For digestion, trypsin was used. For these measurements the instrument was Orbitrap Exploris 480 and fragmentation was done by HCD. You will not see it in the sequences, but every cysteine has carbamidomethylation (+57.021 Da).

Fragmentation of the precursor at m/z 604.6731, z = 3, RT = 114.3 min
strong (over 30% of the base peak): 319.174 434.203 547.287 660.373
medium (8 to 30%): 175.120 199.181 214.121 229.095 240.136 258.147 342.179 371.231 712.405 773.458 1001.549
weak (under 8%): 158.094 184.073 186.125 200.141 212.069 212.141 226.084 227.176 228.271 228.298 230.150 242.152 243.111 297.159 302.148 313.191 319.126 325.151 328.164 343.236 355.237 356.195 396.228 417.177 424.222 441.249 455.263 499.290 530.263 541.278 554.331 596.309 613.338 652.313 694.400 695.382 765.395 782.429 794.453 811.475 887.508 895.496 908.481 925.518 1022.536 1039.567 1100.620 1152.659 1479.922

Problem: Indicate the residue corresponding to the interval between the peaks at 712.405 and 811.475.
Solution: Gap: 99.070 | Match: valine (V) | Residue mass: 99.068

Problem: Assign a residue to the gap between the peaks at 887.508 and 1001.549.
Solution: A residue mass of 114.043, that of asparagine (N), matches the observed gap of 114.041.

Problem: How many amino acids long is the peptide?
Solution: A total of 17 residues.

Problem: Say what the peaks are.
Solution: 175.120 y1, 319.174 y3, 434.203 y4, 547.287 y5, 660.373 y6, 773.458 y7, 887.508 y8, 1001.549 y9, 1100.620 y10, 258.147 b3, 371.231 b4, 499.290 b5, 613.338 b6, 712.405 b7, 811.475 b8, 925.518 b9, 1039.567 b10, 1152.659 b11, 158.094 y1-NH3, 302.148 y3-NH3, 417.177 y4-NH3, 530.263 y5-NH3, 240.136 b3-H2O, 596.309 b6-NH3, 694.400 b7-H2O, 695.382 b7-NH3, 794.453 b8-NH3, 908.481 b9-NH3, 1022.536 b10-NH3, 230.150 a3, 343.236 a4, 186.125 internal NV-CO, 199.181 internal II-CO, 214.121 internal NV, 227.176 internal II, 229.095 internal NN, 242.152 internal IQ, 243.111 internal QN, 313.191 internal NVV, 328.164 internal VNN, 342.179 internal QNV, 355.237 internal IIQ, 356.195 internal IQN, 441.249 internal QNVV, 455.263 internal IQNV

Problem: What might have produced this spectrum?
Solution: GSIIQNVVNNLIIDGSR (very strong)